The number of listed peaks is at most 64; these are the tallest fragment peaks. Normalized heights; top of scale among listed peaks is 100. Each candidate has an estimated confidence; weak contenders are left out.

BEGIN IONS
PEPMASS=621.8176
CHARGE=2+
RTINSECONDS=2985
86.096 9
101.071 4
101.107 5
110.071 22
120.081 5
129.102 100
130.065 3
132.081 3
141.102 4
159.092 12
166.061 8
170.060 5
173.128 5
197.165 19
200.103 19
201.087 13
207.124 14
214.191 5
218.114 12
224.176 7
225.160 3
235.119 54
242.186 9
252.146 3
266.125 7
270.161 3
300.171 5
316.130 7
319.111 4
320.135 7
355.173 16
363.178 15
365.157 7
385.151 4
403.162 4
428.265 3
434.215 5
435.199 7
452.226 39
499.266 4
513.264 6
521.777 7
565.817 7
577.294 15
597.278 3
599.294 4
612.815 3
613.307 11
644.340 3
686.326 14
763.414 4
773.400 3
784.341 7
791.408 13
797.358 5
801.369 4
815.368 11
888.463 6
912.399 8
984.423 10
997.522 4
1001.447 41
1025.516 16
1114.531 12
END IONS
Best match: KIWESFPHQA (firm)
Modified residues: none
Precursor mass error: +1.1 ppm
Explained intensity: 70%
Bond coverage: 9 of 9
Source protein: DIS3-like exonuclease 1 (DIS3L, Q8TF46)
Location: 695-704
Neutral mass: 1241.621 Da
Marked peaks: 235.12 = int. PH, 1001.45 = y8, 452.23 = y4, 110.07 = imm. H, 200.10 = y2-H2O, 355.17 = y3, 1025.52 = b8, 577.29 = b9²⁺, 363.18 = int. PHQ, 207.12 = int. PH-CO, 686.33 = y6, 791.41 = b6, 201.09 = y2-NH3, 218.11 = y2, 1114.53 = y9, 159.09 = imm. W, 613.31 = parent-NH3²⁺, 815.37 = y7, 984.42 = y8-NH3, 86.10 = imm. L/I, 242.19 = b2, 316.13 = int. WE, 266.13 = int. HQ, 224.18 = b2-H2O, 435.20 = y4-NH3, 513.26 = b8²⁺, 888.46 = b7, 797.36 = y7-H2O, 120.08 = imm. F, 101.11 = a1, 214.19 = a2, 300.17 = int. IW, 434.22 = y4-H2O, 599.29 = y5, 101.07 = imm. Q, 403.16 = int. WES, 997.52 = a8, 763.41 = a6, 385.15 = int. WES-H2O, 428.27 = b3, 225.16 = b2-NH3, 773.40 = b6-H2O, 644.34 = b5, 612.82 = parent-H2O²⁺

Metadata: Sample species: Homo sapiens. Conditions of this sample: run type: fraction series; strain: SK-N-MC expressing HLA-A*02:01; material: cells; health: Ewing sarcoma; treatment: interferon gamma; dose: 100 IU/mL; time: 24 h; extract: HLA class I peptides (bb7.2 immunoprecipitation); fraction: 9. Undigested sample; no protease applied. How were the spectra acquired? On Orbitrap Fusion, using HCD.